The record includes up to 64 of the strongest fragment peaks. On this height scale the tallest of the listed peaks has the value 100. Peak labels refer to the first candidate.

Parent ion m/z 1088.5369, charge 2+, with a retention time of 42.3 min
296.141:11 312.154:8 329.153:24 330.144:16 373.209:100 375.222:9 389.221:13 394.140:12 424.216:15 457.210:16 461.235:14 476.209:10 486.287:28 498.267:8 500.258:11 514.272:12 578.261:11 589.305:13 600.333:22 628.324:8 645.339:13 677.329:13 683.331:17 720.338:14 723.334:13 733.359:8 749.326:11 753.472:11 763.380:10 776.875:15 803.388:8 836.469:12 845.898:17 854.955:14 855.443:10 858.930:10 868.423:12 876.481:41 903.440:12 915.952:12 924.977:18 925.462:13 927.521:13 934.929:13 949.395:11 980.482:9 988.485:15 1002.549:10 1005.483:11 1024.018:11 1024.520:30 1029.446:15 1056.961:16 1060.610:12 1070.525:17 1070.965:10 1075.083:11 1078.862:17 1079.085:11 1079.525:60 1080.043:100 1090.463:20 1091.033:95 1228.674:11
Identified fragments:
1080.04,precursor-17^2
373.21,y3
1079.53,precursor-18^2
876.48,y7
486.29,y4
600.33,y5
845.90,b14^2
988.49,y16^2
424.22,b4-18
720.34,b6
589.31,b5
389.22,QIF internal
723.33,b12-18^2
915.95,y15-17^2
394.14,FMD internal
949.40,b8
1024.02,y17^2
858.93,y14-18^2
Proposed sequence: EAQIFMDNLTHYLNLPEK
Posterior probability: 0.99
Alternatives: n/a
Formula: C98H150N24O30S
Calculated mass: 2175.0670 Da
Share of listed intensity explained: 43%
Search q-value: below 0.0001

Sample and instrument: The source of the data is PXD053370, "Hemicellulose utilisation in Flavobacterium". Species sampled: Flavobacterium sp. F52. Sample conditions: material: whole cells; medium: minimal A medium with glucose. The sample was digested using trypsin. Spectrometer: Orbitrap Fusion.